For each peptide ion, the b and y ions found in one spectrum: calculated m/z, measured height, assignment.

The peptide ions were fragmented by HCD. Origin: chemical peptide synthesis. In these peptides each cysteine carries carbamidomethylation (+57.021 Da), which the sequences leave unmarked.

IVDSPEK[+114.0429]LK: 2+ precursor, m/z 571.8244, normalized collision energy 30
147.113 Th / 3 y1
213.160 Th / 26 b2
260.197 Th / 2 y2
328.187 Th / 9 b3
364.719 Th / 6 y5++
408.235 Th / 3 y6++
415.219 Th / 3 b4
465.748 Th / 1 y7++
502.335 Th / 5 y3
515.282 Th / 3 y8++
631.377 Th / 3 y4
728.430 Th / 33 y5
815.462 Th / 27 y6
883.452 Th / 1 b7
930.489 Th / 100 y7
1029.557 Th / 16 y8

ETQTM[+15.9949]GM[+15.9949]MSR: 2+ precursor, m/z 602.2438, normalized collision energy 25
175.119 Th / 14 y1
231.098 Th / 8 b2
262.151 Th / 29 y2
359.156 Th / 6 b3
372.646 Th / 5 y6++
393.191 Th / 29 y3
423.169 Th / 22 y7++
460.204 Th / 5 b4
487.199 Th / 40 y8++
537.722 Th / 12 y9++
540.227 Th / 8 y4
597.248 Th / 100 y5
607.239 Th / 2 b5
744.284 Th / 53 y6
811.296 Th / 2 b7
845.331 Th / 79 y7
973.390 Th / 20 y8
1074.438 Th / 1 y9

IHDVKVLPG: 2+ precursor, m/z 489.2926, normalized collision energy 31
173.092 Th / 100 y2
251.150 Th / 28 b2
286.176 Th / 7 y3
346.708 Th / 3 b6++
366.177 Th / 13 b3
432.751 Th / 23 y8++
465.246 Th / 9 b4
593.341 Th / 4 b5
692.409 Th / 32 b6
727.435 Th / 6 y7
805.493 Th / 17 b7

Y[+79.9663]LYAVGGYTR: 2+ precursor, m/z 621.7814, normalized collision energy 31
175.119 Th / 9 y1
276.167 Th / 4 y2
326.674 Th / 2 y6++
357.121 Th / 41 b2
496.251 Th / 9 y4
520.184 Th / 32 b3
553.273 Th / 100 y5
591.221 Th / 10 b4
652.341 Th / 60 y6
690.290 Th / 2 b5
723.378 Th / 68 y7
886.442 Th / 50 y8

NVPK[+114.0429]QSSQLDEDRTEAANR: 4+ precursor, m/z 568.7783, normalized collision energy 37
175.119 Th / 24 y1
214.119 Th / 31 b2
289.162 Th / 2 y2
360.199 Th / 7 y3
409.217 Th / 36 y7++
431.236 Th / 21 y4
466.731 Th / 33 y8++
531.252 Th / 63 y9++
560.279 Th / 10 y5
588.766 Th / 44 y10++
606.304 Th / 5 b10++
645.308 Th / 53 y11++
654.647 Th / 8 y16+++
661.326 Th / 18 y6
686.998 Th / 100 y17+++
709.337 Th / 19 y12++
752.853 Th / 27 y13++
796.369 Th / 79 y14++
817.427 Th / 4 y7
860.398 Th / 83 y15++
981.467 Th / 37 y16++

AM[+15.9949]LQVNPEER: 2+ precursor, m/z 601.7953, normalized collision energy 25
175.119 Th / 5 y1
219.080 Th / 100 b2
304.162 Th / 9 y2
332.164 Th / 32 b3
433.204 Th / 2 y3
436.217 Th / 2 y7++
460.222 Th / 28 b4
492.759 Th / 19 y8++
530.257 Th / 61 y4
559.291 Th / 28 b5
566.277 Th / 11 y9++
644.300 Th / 88 y5
673.334 Th / 14 b6
743.368 Th / 81 y6
871.427 Th / 61 y7
899.429 Th / 1 b8
984.511 Th / 97 y8

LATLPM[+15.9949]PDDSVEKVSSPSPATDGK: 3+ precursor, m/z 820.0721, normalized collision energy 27
185.128 Th / 8 b2
204.134 Th / 2 y2
286.176 Th / 27 b3
399.260 Th / 5 b4
587.309 Th / 1 y12++
588.299 Th / 3 y6
744.881 Th / 2 y15++
772.384 Th / 8 y8
802.394 Th / 2 y16++
859.416 Th / 4 y9
908.434 Th / 20 y18++
946.448 Th / 10 y10
981.952 Th / 4 y19++
1030.478 Th / 100 y20++
1045.516 Th / 4 y11
1087.020 Th / 5 y21++
1137.544 Th / 6 y22++
1173.062 Th / 1 y23++
1302.654 Th / 1 y13
1815.861 Th / 1 y18

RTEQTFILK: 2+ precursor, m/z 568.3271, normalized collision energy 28
147.113 Th / 63 y1
260.197 Th / 71 y2
308.656 Th / 7 b5++
373.281 Th / 11 y3
382.190 Th / 13 b6++
387.199 Th / 5 b3
438.732 Th / 8 b7++
495.274 Th / 2 b8++
515.257 Th / 5 b4
520.349 Th / 3 y4
616.305 Th / 29 b5
621.397 Th / 1 y5
749.456 Th / 2 y6
763.373 Th / 69 b6
876.457 Th / 100 b7
979.546 Th / 3 y8
989.541 Th / 55 b8

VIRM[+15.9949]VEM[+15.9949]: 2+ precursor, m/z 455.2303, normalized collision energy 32
166.053 Th / 100 y1
213.160 Th / 9 b2
258.652 Th / 7 b4++
295.096 Th / 6 y2
308.186 Th / 2 b5++
369.261 Th / 16 b3
372.707 Th / 2 b6++
516.296 Th / 25 b4
615.365 Th / 25 b5
697.301 Th / 31 y5
744.407 Th / 40 b6
810.385 Th / 10 y6

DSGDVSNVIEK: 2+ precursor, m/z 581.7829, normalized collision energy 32
147.113 Th / 16 y1
203.066 Th / 38 b2
260.088 Th / 15 b3
276.155 Th / 21 y2
375.115 Th / 38 b4
389.239 Th / 27 y3
394.729 Th / 2 y7++
474.183 Th / 4 b5
488.308 Th / 8 y4
602.351 Th / 13 y5
689.383 Th / 100 y6
774.326 Th / 2 b8
788.451 Th / 43 y7
903.478 Th / 21 y8
960.500 Th / 57 y9

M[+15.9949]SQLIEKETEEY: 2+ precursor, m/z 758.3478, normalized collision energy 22
182.081 Th / 68 y1
235.075 Th / 41 b2
311.124 Th / 68 y2
363.133 Th / 91 b3
440.166 Th / 23 y3
476.217 Th / 100 b4
488.244 Th / 9 b8++
538.768 Th / 5 b9++
541.214 Th / 14 y4
589.301 Th / 73 b5
603.290 Th / 18 b10++
667.811 Th / 41 b11++
670.257 Th / 5 y5
718.344 Th / 45 b6
798.352 Th / 32 y6
846.439 Th / 5 b7
927.394 Th / 73 y7
975.482 Th / 18 b8
1040.478 Th / 45 y8
1076.529 Th / 23 b9
1153.562 Th / 23 y9
1205.572 Th / 36 b10
1334.614 Th / 5 b11

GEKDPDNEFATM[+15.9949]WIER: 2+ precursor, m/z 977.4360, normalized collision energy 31
175.119 Th / 14 y1
187.071 Th / 4 b2
304.162 Th / 10 y2
315.166 Th / 12 b3
417.246 Th / 9 y3
430.193 Th / 100 b4
603.325 Th / 9 y4
642.273 Th / 11 b6
750.360 Th / 5 y5
756.316 Th / 4 b7
762.843 Th / 11 y12++
820.357 Th / 4 y13++
851.408 Th / 14 y6
884.404 Th / 20 y14++
885.358 Th / 8 b8
922.445 Th / 18 y7
1032.427 Th / 5 b9
1069.514 Th / 22 y8
1103.464 Th / 4 b10
1198.556 Th / 8 y9
1204.512 Th / 1 b11
1312.599 Th / 11 y10
1427.626 Th / 4 y11
1524.679 Th / 40 y12
1639.706 Th / 8 y13

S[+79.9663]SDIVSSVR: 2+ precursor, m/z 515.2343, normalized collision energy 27
175.119 Th / 6 y1
255.038 Th / 6 b2
274.187 Th / 2 y2
330.706 Th / 4 y6++
361.219 Th / 9 y3
370.065 Th / 15 b3
448.251 Th / 75 y4
483.149 Th / 5 b4
547.320 Th / 100 y5
582.217 Th / 1 b5
660.404 Th / 81 y6
775.431 Th / 12 y7
862.463 Th / 3 y8

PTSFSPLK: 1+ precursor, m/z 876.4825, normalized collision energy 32
147.113 Th / 23 y1
286.140 Th / 16 b3
357.250 Th / 100 y3
433.208 Th / 13 b4
444.282 Th / 43 y4
520.240 Th / 35 b5
591.350 Th / 14 y5
678.382 Th / 19 y6